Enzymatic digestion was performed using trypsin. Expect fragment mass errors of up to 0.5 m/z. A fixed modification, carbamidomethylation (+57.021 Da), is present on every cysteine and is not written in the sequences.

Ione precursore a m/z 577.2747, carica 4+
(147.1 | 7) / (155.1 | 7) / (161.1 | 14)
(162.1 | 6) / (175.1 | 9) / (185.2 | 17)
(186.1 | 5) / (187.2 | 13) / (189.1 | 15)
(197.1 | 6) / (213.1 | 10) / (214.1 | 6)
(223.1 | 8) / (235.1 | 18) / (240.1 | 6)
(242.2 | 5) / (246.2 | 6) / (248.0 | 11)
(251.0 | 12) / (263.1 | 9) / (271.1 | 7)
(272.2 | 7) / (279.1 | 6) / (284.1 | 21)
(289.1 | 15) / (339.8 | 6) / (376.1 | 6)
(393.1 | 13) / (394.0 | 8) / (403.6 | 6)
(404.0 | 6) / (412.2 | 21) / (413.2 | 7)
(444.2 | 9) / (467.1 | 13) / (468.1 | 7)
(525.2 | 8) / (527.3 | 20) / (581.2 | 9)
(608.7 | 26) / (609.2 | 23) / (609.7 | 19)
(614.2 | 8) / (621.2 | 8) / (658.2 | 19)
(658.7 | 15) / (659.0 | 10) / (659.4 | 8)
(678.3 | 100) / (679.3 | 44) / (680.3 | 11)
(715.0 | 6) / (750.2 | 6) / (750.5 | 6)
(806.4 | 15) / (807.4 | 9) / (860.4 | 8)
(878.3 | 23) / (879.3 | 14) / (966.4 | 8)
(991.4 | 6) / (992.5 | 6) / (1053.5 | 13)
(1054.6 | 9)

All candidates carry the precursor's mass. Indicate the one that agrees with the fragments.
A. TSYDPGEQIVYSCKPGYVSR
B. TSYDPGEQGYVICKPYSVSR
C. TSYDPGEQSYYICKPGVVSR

TSYDPGEQIVYSCKPGYVSR, option A. Compare the matched b and y ions: 20 for A, 11 for B and 11 for C.

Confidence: very strong
Peak labels: a2 161.1; y1 175.1; b2 189.1; y6²⁺ 339.8; y7²⁺ 403.6; b4 467.1; y9²⁺ 527.3; y5 581.2; y10²⁺ 608.7; b6 621.2; y11²⁺ 658.2; y6 678.3; y6 isotope 679.3; y12²⁺ 715.0; b7 750.2; y7 806.4; y7 isotope 807.4; b8-H2O 860.4; b8 878.3; b8 isotope 879.3; y8 966.4; b9 991.4; y9 1053.5; y9 isotope 1054.6